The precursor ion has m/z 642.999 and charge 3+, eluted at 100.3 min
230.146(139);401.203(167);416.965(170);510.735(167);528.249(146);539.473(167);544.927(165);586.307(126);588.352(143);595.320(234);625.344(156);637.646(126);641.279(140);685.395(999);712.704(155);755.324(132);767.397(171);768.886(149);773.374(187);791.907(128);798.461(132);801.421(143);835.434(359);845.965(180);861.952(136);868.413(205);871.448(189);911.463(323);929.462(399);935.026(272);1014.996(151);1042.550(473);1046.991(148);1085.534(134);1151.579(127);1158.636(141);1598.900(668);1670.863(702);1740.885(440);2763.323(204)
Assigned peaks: 588.352 y_5; 685.395 y_6; 929.462 y_8; 1042.550 y_9; 835.434 y_15^2+; 1740.885 y_16; 911.463 y_8-H2O; 861.952 y_16-H2O^2+; 755.324 b_7-NH3; 868.413 b_8-NH3; 401.203 internal ASLE
Sequence: WAASLENLLEDPEGVKR (strong, 90%)
Modified residues: none
Elemental formula: C85H135N23O28
Calculated monoisotopic mass: 1925.9847 Da
Matched intensity: 40%
Bonds covered: 6 of 16
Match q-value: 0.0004
Protein match: Regulator of G-protein signaling 10 (RGS10, O43665)
Protein positions: 38-54
Species: Homo sapiens
Measured neutral mass: 1925.975 Da
Order taken from the database: A3-L8, E10-D11, E13-R17

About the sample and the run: The specimen is from Homo sapiens. Recorded for this sample: material: esophageal biopsy. Protein cleavage by trypsin. Mass spectrometer: timsTOF Pro 2.